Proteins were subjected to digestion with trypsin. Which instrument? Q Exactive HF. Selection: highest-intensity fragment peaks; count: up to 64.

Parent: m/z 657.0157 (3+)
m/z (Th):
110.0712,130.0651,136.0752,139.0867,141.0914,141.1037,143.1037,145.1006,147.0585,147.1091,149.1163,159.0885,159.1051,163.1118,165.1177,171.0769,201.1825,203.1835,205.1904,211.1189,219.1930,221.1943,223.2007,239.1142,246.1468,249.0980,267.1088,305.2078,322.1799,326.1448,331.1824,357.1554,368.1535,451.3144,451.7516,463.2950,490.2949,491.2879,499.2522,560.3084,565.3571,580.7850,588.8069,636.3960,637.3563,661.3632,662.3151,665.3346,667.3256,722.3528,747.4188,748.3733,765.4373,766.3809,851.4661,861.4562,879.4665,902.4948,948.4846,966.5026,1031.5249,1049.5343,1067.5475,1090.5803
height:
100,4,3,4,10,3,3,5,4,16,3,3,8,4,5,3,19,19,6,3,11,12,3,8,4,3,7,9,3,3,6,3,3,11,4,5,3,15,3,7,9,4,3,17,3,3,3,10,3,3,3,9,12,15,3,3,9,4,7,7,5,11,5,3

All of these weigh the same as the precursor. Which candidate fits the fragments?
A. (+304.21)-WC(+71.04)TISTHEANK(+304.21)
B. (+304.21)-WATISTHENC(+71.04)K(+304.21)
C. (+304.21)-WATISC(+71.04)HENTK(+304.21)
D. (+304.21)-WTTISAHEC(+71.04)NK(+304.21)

Selected: A, (+304.21)-WC(+71.04)TISTHEANK(+304.21). The counts of b and y ions that match are 14 for A, 2 for B, 2 for C and 3 for D.

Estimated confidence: fairly high, 90%
Fragment assignments: imm H 110.0712, imm W 159.0885, internal-TH-CO 211.1189, internal-TH 239.1142, internal-HE-H2O 249.0980, internal-HE 267.1088, internal-STH 326.1448, internal-THE 368.1535, y1 451.3144, y5++ 451.7516, a1 463.2950, b1 491.2879, y2 565.3571, y3 636.3960, b2 665.3346, b8++ 667.3256, y4-H2O 747.4188, b3-H2O 748.3733, y4 765.4373, b3 766.3809, a4 851.4661, b4-H2O 861.4562, b4 879.4665, y5 902.4948, b5-H2O 948.4846, b5 966.5026, b6-H2O 1049.5343, b6 1067.5475, y7 1090.5803